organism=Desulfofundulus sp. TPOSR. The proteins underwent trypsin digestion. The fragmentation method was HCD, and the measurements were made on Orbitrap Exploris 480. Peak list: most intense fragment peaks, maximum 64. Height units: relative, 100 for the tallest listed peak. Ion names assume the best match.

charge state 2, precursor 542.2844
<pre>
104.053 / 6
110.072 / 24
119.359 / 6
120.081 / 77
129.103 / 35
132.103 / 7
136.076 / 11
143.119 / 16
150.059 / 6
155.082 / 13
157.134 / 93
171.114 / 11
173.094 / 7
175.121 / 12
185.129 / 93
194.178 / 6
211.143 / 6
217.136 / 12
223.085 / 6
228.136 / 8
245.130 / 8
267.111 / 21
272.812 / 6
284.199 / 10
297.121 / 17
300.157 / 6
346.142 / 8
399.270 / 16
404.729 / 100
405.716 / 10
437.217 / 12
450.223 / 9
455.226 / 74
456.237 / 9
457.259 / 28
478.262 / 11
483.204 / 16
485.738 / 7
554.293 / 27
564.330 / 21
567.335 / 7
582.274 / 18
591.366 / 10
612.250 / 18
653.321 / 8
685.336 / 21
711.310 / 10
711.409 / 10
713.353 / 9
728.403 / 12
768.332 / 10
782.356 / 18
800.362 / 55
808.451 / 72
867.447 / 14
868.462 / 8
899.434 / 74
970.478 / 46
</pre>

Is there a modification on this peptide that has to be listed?
No modifications to list.

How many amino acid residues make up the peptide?
Number of residues: 10.

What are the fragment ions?
132.103  y1 +L
455.226  y4 +HEG
554.293  y5 +V
685.336  y6 +M
800.362  y7 +D
899.434  y8 +V
450.223  y8(2+)
970.478  y9 +A
485.738  y9(2+)
185.129  b2 +IA
284.199  b3 +V
171.114  y2-H2O
300.157  y3-H2O
437.217  y4-H2O
782.356  y7-H2O
157.134  a2
267.111  int. HE
346.142  int. VDM
483.204  int. DMVH
104.053  immonium M
110.072  immonium H

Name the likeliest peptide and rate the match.
IAVDMVHEGL
Certainty: 99%

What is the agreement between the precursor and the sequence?
The calculated m/z comes out at 542.2788, for an error of +10.3 ppm.

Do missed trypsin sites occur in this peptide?
None were missed.

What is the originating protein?
Pyruvate, phosphate dikinase (GFC01_02845, A0A6N7INL0, Desulfofundulus thermobenzoicus), residues 349 to 358; number of other genes with the same peptide: 1.

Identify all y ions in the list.
y1, y4, y5, y6, y7, y8 and y9.